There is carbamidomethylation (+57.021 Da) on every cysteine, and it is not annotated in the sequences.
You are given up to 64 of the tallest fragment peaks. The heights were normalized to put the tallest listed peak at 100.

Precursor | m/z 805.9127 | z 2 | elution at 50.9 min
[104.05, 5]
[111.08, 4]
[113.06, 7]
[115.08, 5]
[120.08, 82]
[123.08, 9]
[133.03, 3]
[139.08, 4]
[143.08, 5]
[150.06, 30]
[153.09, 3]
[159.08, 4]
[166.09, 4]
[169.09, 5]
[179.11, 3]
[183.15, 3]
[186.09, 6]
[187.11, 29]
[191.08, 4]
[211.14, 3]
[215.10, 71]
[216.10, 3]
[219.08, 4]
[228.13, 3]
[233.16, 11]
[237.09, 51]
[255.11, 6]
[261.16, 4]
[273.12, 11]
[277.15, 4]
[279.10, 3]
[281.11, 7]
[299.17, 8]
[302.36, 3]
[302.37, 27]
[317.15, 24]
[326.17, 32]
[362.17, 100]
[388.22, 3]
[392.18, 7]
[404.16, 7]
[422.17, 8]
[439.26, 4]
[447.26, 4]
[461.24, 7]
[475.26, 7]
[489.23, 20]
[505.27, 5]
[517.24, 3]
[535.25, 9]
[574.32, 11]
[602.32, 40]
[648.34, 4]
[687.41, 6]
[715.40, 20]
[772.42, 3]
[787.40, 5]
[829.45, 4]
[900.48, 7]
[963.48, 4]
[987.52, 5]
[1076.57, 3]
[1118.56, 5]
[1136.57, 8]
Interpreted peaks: 150.06 y1 +M, 237.09 y2 +S, 422.17 y5 +GGA, 535.25 y6 +I, 648.34 y7 +L, 1136.57 y11, 215.10 b2 +DV, 362.17 b3 +F, 475.26 b4 +I, 963.48 b8, 1076.57 b9 +L, 219.08 y2-H2O, 404.16 y5-H2O, 517.24 y6-H2O, 1118.56 y11-H2O, 187.11 a2, 447.26 a4, 159.08 internal AS, 183.15 internal IP-CO, 186.09 internal GGA, 211.14 internal IP, 216.10 internal GAS, 228.13 internal IGG, 233.16 internal FI-CO, 261.16 internal FI, 273.12 internal GGAS, 277.15 internal YL, 279.10 internal DY, 299.17 internal IGGA, 326.17 internal PLD, 392.18 internal LDY, 439.26 internal IPLD, 489.23 internal PLDY, 505.27 internal LDYL, 602.32 internal PLDYL, 715.40 internal PLDYLI, 104.05 immonium M, 120.08 immonium F
Assignment: DVFIPLDYLIGGASM
Certainty: very high, 99%
Modified residues: none; Bond coverage: 8 of 14; Specificity: one end was not made by the enzyme

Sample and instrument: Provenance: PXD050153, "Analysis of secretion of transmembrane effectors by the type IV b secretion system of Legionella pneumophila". The sample under study is from Legionella pneumophila. Proteolysis was carried out with trypsin. Acquisition details: instrument Q Exactive, fragmentation HCD.